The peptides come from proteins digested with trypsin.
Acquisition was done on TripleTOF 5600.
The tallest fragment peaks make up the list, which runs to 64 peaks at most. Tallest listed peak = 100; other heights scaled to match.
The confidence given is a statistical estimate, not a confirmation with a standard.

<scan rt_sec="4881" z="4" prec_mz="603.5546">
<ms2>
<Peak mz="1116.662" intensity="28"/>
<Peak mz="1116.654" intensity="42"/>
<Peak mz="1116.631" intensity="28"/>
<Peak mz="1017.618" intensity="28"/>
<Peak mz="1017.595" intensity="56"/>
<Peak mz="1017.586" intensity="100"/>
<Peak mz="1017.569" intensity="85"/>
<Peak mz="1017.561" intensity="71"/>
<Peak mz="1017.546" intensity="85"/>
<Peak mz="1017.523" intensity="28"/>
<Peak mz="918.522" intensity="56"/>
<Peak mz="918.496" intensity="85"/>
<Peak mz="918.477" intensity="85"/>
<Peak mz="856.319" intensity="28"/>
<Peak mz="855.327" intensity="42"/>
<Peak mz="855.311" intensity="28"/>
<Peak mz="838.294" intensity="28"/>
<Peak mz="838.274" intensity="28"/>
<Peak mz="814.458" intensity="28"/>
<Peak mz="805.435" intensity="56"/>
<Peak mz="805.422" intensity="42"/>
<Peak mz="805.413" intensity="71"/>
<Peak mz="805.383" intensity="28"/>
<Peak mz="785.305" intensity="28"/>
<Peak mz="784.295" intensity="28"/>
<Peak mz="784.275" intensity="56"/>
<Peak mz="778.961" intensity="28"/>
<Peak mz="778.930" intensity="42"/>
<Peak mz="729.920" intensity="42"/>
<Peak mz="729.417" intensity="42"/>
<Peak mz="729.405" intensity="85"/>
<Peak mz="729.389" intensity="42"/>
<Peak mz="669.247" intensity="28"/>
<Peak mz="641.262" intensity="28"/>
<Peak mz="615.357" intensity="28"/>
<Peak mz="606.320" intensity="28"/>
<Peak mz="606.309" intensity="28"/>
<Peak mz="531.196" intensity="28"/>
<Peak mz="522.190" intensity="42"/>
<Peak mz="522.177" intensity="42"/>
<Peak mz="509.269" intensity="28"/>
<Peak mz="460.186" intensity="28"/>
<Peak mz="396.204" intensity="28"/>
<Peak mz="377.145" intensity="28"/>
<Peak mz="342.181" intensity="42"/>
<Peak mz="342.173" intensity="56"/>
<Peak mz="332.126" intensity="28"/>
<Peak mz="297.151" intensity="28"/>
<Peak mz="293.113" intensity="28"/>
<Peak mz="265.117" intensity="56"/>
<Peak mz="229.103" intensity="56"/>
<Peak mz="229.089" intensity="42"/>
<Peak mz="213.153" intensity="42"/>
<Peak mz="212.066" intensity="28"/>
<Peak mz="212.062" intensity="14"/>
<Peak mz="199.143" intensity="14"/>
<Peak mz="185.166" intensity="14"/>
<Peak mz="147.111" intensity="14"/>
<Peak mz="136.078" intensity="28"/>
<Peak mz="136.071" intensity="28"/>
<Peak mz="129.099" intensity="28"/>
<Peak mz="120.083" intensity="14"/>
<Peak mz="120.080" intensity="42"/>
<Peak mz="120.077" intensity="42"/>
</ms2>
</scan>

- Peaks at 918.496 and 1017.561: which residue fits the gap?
  A difference of 99.065 is observed; it matches valine (V), residue mass 99.068.

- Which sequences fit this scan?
  YEDNFDAVNNLVVIAQDTDKK [almost certain, 99%]

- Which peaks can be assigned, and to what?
  * 729.41 = y13++
* 918.50 = y8
* 805.41 = y7
* 1017.56 = y9
* 265.12 = a2
* 784.28 = b6
* 805.44 = y15-H2O++
* 120.08 = Imm-F
* 522.18 = b4
* 778.93 = y14++
* 136.08 = Imm-Y
* 293.11 = b2
* 377.15 = internal DNF
* 606.31 = y5
* 615.36 = y11++
* 669.25 = b5
* 814.46 = y15++
* 838.29 = b7-NH3
* 855.31 = b7
* 856.32 = b7 isotope
* 1116.63 = y10
* 147.11 = y1

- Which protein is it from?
  Oxygen-evolving enhancer protein 2, chloroplastic (PSBP, P11471), residues 106 to 126.

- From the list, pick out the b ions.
  b2, b4, b5, b6 and b7.

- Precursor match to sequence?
  Compared with the calculated m/z (603.5486), the error amounts to +10.0 ppm.

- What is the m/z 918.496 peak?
  That's y8 at m/z 918.496, in other words the last 8 residues (IAQDTDKK), charge 1+.